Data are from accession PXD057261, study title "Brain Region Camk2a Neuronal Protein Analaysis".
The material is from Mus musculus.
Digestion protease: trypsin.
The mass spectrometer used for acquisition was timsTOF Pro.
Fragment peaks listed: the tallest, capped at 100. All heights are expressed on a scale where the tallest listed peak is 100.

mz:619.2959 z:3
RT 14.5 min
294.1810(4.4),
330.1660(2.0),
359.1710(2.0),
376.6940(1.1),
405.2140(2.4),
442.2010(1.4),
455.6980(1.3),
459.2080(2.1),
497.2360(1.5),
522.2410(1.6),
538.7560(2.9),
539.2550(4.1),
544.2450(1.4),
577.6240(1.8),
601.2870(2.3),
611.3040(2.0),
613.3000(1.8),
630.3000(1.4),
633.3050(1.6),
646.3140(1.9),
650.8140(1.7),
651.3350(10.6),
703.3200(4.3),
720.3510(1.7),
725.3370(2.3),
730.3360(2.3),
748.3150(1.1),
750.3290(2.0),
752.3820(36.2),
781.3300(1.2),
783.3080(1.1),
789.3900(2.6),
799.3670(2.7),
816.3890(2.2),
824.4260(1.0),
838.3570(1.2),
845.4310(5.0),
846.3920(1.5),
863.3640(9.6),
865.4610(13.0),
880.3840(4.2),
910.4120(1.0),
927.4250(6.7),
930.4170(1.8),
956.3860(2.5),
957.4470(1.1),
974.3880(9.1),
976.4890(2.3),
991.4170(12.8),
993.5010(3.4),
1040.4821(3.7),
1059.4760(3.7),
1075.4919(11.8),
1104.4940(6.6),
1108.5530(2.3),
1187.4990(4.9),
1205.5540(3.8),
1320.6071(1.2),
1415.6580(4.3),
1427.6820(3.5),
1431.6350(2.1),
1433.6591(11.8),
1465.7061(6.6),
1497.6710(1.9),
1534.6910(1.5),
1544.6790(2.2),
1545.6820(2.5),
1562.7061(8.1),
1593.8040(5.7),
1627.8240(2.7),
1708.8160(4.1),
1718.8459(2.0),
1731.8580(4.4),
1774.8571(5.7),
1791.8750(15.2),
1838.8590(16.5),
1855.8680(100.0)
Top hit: M(ox)DKNKDDQITLDEFK - 99%
Modified residues: oxidation on M1; Formula: C78H126N20O30S; Cleavages seen: 11 of 14; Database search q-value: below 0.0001; Protein: Visinin-like protein 1 (Vsnl1, P62761); Residues: 158-172; Order taken from the database: N4-K5, L11-D12, F14-K15
Fragment matches: 294.1810: y(2), 330.1660: internal TLD, 376.6940: y(6)++, 405.2140: y(3)-H2O, 459.2080: internal TLDE, 544.2450: b(9)-NH3++, 613.3000: p-H2O+++, 633.3050: b(5), 650.8140: b(11)-H2O++, 651.3350: y(5), 748.3150: b(6), 752.3820: y(6), 846.3920: b(14)-H2O++, 863.3640: b(7), 865.4610: y(7), 974.3880: b(8)-NH3, 976.4890: y(8)-NH3, 991.4170: b(8), 1104.4940: b(9), 1108.5530: y(9), 1205.5540: b(10), 1415.6580: b(12)-H2O, 1433.6591: b(12), 1465.7061: y(12), 1544.6790: b(13)-H2O, 1545.6820: b(13)-NH3, 1562.7061: b(13), 1593.8040: y(13), 1708.8160: y(14), 1855.8680: p